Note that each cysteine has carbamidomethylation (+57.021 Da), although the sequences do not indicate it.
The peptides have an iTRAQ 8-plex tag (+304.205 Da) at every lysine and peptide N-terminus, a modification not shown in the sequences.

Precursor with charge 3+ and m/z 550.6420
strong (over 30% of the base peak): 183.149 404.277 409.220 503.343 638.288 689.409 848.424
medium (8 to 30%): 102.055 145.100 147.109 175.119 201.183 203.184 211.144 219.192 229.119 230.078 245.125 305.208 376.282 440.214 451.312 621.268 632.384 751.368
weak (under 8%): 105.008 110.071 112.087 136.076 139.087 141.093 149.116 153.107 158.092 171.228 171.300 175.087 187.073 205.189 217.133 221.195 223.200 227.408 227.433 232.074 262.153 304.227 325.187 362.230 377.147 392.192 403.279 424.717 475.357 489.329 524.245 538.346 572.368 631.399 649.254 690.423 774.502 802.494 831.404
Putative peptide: VVEGLPINDFSR (99%)
Modified residues: only the fixed ones
Chemical formula: C67[13C]7H120N19[15N]O22
Calculated mass: 1648.9091 Da
Intensity explained: 74%
Cleavages seen: 11 of 11
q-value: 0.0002
Order not fixed by the main ion series: none
Fragment annotation: 175.119 (y1), 262.153 (y2), 409.220 (y3), 524.245 (y4), 638.288 (y5), 751.368 (y6), 848.424 (y7), 424.717 (y7++), 404.277 (b1), 503.343 (b2), 632.384 (b3), 689.409 (b4), 802.494 (b5), 158.092 (y1-NH3), 245.125 (y2-NH3), 392.192 (y3-NH3), 621.268 (y5-NH3), 831.404 (y7-NH3), 376.282 (a1), 475.357 (a2), 774.502 (a5), 183.149 (internal-LP-CO), 187.073 (internal-EG), 211.144 (internal-LP), 229.119 (internal-VE), 230.078 (internal-ND), 325.187 (internal-PIN), 377.147 (internal-NDF), 440.214 (internal-PIND), 102.055 (imm. E), 112.087 (imm. R-NH3)

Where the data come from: Species sampled: Capra hircus. Recorded for this sample: strain: Anhui white goat; material: ovary; itraq mix: prepubertal and pubertal ovaries. Digestion: trypsin. MS/MS acquired on Q Exactive HF.